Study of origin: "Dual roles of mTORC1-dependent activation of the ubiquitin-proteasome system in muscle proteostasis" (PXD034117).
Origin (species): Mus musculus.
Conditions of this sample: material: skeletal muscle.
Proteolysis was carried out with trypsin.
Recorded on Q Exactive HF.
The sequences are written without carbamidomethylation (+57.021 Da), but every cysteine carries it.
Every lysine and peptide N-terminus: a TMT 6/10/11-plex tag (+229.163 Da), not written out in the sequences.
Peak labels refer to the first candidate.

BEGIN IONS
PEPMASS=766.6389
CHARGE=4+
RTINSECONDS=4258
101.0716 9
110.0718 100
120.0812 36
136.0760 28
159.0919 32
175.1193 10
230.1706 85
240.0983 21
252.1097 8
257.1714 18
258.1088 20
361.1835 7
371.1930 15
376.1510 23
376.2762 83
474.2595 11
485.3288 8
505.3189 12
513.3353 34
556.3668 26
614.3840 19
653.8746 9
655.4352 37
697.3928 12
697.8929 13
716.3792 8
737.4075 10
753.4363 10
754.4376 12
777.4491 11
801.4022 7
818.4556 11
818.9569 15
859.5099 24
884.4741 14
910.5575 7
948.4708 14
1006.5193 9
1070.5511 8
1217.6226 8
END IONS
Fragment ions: y1 +K at 376.2762 | y2 +H at 513.3353 | y2++ at 257.1714 | y3 +T at 614.3840 | y4 +Y at 777.4491 | y6 +ND at 1006.5193 | b2 +PM[Oxidation] at 474.2595 | b5 +PET at 801.4022 | b6 +F at 948.4708 | b5-CH4SO at 737.4075 | b6-CH4SO at 884.4741 | b7-CH4SO at 1070.5511 | b8-CH4SO at 1217.6226 | int. HN at 252.1097 | imm. Q at 101.0716 | imm. H at 110.0718 | imm. F at 120.0812 | imm. Y at 136.0760 | imm. W at 159.0919 | cleaved tag at 230.1706
Potential peptides: {"PM[Oxidation]PETFWFHNGQQIVNDYTHK": "medium, 65%", "P[Oxidation]MPETFWFHNGQQIVNDYTHK": "very low, 25%"}
The peaks do not settle the modification site.